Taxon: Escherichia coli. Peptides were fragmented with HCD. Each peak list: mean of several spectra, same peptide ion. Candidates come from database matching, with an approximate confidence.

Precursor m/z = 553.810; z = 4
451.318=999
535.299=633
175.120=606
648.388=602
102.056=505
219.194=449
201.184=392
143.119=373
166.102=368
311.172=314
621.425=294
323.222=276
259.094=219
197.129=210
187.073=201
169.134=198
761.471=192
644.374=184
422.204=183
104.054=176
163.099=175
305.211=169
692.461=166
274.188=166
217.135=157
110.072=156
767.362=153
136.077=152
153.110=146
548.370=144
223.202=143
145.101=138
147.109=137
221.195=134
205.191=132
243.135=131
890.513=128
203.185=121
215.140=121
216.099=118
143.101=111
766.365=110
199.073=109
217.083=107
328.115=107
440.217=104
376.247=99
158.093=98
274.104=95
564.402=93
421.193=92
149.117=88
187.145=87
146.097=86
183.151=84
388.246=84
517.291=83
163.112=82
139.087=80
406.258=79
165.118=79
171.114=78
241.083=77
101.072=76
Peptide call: [iTRAQ8plex]-TEIIEESEGEVAGIK[iTRAQ8plex] (confident, 99%)
PTMs: an iTRAQ 8-plex tag on the N-terminus and an iTRAQ 8-plex tag on K15
Elemental formula: C82[13C]14H162N22[15N]2O34
Share of listed intensity explained: 34%
Bonds covered: 9 of 14
Residues the ladder does not order: E6-V11
Peaks accounted for: y1 451.32, y2 564.40, y3 621.43, y4 692.46, b1 406.26, b2 535.30, b3 648.39, b4 761.47, b5 890.51, y2-17^2 274.19, b2-18 517.29, internal SEG 274.10, immonium E 102.06, cleaved tag 305.21